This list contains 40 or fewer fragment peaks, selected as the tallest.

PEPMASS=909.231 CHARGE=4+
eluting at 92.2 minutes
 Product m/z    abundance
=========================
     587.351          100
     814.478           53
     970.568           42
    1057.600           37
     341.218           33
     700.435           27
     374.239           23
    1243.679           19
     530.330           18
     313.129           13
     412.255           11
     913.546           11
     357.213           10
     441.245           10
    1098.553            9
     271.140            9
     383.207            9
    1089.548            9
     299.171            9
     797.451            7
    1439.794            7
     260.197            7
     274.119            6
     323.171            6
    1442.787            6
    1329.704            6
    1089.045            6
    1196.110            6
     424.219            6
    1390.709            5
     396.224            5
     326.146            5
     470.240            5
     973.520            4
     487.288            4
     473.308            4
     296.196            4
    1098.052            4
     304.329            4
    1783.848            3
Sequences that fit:
1) LNIAPNNVHGWIIGEHGDASVPVWSGVNIGGVNLK, 99%
Measured neutral mass: 3632.895 Da | Order not fixed by the main ion series: L1-I3, P5-H9, G10-I12, G14-V21, P22-V23, L34-K35
Fragment annotation: y6 587.351; y8 814.478; y10 970.568; y11 1057.600; b3 341.218; y7 700.435; y3 374.239; y12 1243.679; y5 530.330; b4 412.255; y9 913.546; y3-17 357.213; b21^2 iso1 1098.553; internal-GVN 271.140; internal-PVW 383.207; b21-17^2 1089.548; internal-NIA 299.171; y8-17 797.451; y14 1439.794; y2 260.197; internal-WS 274.119; b13 1442.787; b12 1329.704; b21-18^2 1089.045; b23^2 1196.110; y27-18^2 1390.709; internal-NIAP 396.224; internal-PNN 326.146; internal-PVWS 470.240; b9 973.520; y4 473.308; internal-VPV 296.196; b21^2 1098.052

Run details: The protease used was trypsin. The measurements were made on Q Exactive.